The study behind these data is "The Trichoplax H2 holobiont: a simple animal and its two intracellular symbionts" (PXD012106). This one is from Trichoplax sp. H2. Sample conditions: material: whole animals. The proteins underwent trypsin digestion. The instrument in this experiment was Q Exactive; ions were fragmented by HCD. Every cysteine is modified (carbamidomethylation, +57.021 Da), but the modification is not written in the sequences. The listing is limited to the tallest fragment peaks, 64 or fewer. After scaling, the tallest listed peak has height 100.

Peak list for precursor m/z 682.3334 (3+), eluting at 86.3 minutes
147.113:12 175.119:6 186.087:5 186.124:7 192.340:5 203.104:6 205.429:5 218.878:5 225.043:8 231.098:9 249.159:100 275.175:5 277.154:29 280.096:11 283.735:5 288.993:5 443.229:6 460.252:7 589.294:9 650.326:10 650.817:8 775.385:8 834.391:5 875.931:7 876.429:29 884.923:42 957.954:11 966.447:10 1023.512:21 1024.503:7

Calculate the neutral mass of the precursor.
With 1.00728 as the proton mass, (m/z − 1.00728) × 3 = 2043.978 Da.

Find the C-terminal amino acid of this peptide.
Residue: lysine (K).

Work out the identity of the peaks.
m/z 147.113: y1 +K
m/z 275.175: y2 +Q
m/z 460.252: y4 +QG
m/z 589.294: y5 +E
m/z 775.385: y7 +SV
m/z 876.429: y8 +T
m/z 1023.512: y9 +F
m/z 834.391: y15++
m/z 884.923: y16++ +T
m/z 966.447: y17++ +Y
m/z 277.154: b2 +IY
m/z 443.229: y4-NH3
m/z 875.931: y16-H2O++
m/z 957.954: y17-NH3++
m/z 249.159: a2
m/z 186.087: int(QG)
m/z 186.124: int(GK)
m/z 203.104: int(TE-CO)
m/z 231.098: int(TE)

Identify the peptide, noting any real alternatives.
1) IYTEESNGKFTSVEQGQK [99%]

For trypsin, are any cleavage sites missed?
The chain stayed uncut after K9, which makes 1.

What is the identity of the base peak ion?
The peak at m/z 249.159 is a2: the first 2 residues (IY), charge 1+, minus CO.

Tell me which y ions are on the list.
y1, y2, y4, y5, y7, y8, y9, y15, y16 and y17.